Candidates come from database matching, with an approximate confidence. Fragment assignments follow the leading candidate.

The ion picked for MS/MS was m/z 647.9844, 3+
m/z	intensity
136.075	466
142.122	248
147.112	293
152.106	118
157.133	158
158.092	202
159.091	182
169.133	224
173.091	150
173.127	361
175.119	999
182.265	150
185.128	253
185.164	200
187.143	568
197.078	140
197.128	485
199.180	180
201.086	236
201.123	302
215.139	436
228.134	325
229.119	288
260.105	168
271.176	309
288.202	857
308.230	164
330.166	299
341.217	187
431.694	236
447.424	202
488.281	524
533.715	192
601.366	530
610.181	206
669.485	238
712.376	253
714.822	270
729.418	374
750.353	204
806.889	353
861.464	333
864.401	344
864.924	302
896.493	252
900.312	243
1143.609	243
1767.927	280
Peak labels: y1 = 175.119, y2 = 288.202, y4 = 488.281, y5 = 601.366, y6 = 729.418, y12++ = 714.822, y13++ = 750.353, y14++ = 806.889, y15++ = 864.401, b2 = 215.139, b3 = 330.166, y1-NH3 = 158.092, y2-NH3 = 271.176, b2-H2O = 197.128, a2 = 187.143, int LA-CO = 157.133, int AE-CO = 173.091, int LA = 185.128, int AE = 201.086, int DL-CO = 201.123, int DL = 229.119, int QM = 260.105
Assignment: LTDLASQMAEMQLAELR + a sodium ion in place of a proton (+21.982 Da) (site open)
Confidence: probable
Other contenders: n/a
Protein match: SPATS2-like protein (SPATS2L, Q9NUQ6); Location: 299-315; Taxon: Homo sapiens; Measured neutral mass: 1940.931 Da

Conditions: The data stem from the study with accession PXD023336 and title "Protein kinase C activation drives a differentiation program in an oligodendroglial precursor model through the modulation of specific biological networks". Taxonomy: Homo sapiens. Protein cleavage by trypsin. Fragmentation was carried out by HCD, with Q Exactive as the instrument.